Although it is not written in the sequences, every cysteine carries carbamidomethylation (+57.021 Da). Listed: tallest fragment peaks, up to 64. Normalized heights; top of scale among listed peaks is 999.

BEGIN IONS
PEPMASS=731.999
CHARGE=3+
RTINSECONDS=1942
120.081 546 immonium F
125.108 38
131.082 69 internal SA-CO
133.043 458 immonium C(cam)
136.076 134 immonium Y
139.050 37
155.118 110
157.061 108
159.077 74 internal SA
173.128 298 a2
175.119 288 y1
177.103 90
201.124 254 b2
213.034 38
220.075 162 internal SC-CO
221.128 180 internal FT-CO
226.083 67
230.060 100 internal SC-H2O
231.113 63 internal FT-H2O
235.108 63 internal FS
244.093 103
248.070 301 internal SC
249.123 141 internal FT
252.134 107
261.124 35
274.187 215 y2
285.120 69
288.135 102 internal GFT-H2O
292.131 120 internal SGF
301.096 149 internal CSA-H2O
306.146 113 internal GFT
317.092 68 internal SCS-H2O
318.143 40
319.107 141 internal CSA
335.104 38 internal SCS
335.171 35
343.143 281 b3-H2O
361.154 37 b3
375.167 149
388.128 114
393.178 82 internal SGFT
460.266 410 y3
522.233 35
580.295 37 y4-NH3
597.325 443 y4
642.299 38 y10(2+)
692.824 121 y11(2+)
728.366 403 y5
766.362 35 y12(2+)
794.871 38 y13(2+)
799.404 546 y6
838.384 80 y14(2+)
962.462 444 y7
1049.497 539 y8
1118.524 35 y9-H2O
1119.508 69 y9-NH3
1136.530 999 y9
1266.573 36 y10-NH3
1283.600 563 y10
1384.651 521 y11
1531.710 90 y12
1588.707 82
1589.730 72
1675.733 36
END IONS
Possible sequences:
1. LSCSASGFTFSSYAMHWVR (confident)
Elemental formula: C98H140N26O28S2
Calculated monoisotopic mass: 2192.9772 Da
Matched intensity: 88%
Bonds covered: 16 of 18
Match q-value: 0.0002
Precursor neutral mass: 2192.975 Da

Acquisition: Species: Homo sapiens. Experimental condition: material: serum; clinical group: HLA-conferred type 1 diabetes risk. The protease here was trypsin. MS2 spectra: HCD, acquired on Q Exactive HF.